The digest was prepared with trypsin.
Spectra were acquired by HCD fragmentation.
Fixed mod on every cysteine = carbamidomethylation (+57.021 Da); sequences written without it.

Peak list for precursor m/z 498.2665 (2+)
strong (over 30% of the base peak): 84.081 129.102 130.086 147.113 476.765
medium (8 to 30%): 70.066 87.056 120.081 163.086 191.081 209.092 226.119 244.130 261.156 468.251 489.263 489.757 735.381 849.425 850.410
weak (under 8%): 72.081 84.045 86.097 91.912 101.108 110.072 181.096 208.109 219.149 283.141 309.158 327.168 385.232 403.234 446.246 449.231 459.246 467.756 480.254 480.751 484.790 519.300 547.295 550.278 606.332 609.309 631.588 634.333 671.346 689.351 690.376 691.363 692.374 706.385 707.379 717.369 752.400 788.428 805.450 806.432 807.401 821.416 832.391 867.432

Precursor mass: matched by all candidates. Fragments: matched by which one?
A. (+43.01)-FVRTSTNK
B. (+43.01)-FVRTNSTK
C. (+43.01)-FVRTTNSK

Final answer: A, (+43.01)-FVRTSTNK. Ion matches (b and y): 13 for A, 10 for B and 10 for C.

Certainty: 99%
Peaks accounted for: {"imm. V": 72.081, "imm. K-NH3": 84.081, "imm. N": 87.056, "imm. K": 101.108, "imm. F": 120.081, "y1-H2O": 129.102, "y1-NH3": 130.086, "y1": 147.113, "a1": 163.086, "b1": 191.081, "y2-NH3": 244.130, "y2": 261.156, "b5-NH3++": 309.158, "y7++": 403.234, "b3": 446.246, "y4": 449.231, "precursor-H2O++": 489.263, "precursor-NH3++": 489.757, "b4": 547.295, "y5": 550.278, "a5": 606.332, "b5": 634.333, "y6-NH3": 689.351, "y6": 706.385, "a6": 707.379, "b6-H2O": 717.369, "b6": 735.381, "y7-NH3": 788.428, "y7": 805.450, "b7-NH3": 832.391, "b7": 849.425}